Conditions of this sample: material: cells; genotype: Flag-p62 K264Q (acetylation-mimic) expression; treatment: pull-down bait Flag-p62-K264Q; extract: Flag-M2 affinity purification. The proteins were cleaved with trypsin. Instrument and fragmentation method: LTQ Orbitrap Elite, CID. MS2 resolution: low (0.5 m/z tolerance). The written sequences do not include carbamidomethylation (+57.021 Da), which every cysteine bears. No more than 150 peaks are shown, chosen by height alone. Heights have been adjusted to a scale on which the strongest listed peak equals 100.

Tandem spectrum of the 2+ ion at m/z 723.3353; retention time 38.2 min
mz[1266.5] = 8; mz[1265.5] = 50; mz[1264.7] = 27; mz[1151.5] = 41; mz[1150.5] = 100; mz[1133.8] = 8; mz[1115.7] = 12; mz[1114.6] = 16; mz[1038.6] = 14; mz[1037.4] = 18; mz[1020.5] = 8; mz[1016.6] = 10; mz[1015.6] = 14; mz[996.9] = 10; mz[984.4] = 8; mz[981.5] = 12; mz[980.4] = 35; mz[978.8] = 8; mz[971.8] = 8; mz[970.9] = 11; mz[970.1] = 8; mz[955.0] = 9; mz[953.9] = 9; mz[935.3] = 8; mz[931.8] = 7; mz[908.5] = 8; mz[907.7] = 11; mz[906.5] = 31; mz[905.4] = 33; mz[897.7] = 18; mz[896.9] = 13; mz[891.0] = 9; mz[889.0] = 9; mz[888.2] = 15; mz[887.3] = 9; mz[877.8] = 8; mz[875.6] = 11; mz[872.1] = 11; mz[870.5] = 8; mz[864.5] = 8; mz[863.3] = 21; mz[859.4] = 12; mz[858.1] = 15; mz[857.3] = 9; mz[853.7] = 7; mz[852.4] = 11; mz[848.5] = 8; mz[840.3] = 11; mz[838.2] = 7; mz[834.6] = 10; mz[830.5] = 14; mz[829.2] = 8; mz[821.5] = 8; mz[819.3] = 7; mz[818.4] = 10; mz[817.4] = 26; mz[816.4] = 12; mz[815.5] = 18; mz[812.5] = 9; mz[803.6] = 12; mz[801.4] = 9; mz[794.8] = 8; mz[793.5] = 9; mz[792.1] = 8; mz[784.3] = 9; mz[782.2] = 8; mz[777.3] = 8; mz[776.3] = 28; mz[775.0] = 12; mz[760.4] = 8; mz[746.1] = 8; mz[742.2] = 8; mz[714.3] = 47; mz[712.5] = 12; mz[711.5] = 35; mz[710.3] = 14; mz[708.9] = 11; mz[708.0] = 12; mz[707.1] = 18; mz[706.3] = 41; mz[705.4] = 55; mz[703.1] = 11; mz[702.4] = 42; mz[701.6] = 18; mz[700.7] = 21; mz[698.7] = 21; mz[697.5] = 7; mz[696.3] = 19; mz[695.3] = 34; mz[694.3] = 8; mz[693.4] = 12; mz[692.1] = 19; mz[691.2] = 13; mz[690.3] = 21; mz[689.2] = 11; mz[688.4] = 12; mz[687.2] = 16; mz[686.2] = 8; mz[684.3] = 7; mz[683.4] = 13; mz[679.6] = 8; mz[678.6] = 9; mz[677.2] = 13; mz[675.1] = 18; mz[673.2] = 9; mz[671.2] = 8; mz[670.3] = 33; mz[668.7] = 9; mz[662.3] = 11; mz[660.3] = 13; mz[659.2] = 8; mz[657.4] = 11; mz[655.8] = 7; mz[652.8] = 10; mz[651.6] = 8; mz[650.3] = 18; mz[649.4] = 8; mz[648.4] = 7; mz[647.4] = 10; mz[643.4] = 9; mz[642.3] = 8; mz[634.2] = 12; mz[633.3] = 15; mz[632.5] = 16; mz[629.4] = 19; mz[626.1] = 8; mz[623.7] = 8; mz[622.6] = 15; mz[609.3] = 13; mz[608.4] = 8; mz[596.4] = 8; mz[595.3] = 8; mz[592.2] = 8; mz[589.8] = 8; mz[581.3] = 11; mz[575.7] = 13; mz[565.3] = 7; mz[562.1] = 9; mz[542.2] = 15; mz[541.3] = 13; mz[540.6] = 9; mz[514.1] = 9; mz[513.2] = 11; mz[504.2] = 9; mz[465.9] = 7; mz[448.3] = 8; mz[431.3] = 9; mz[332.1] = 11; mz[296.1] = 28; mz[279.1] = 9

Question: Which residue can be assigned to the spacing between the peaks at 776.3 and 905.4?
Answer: Taking the difference yields 129.1, in agreement with glutamate (E), residue mass 129.0.

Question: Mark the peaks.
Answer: y5 629.4, y6 776.3, y7 905.4, b5 541.3, b6 670.3, b7 817.4, b8 980.4, b9 1037.4, b10 1150.5, b11 1264.7, y2-NH3 279.1, y4-H2O 448.3, b9-NH3 1020.5, a6 642.3, y2 or b3-NH3 296.1, parent-H2O++ 714.3, b6 iso1 671.2, y6 iso1 777.3, b7 iso1 818.4, b8 iso1 981.5, b10 iso1 1151.5

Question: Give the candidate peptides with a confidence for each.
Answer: IAQDLEM[Oxidation]YGINY
Posterior probability: 0.99
Runners-up: none in contention

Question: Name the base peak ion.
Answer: It is b10 at m/z 1150.5: the first 10 residues (IAQDLEMYGI), charge 1+.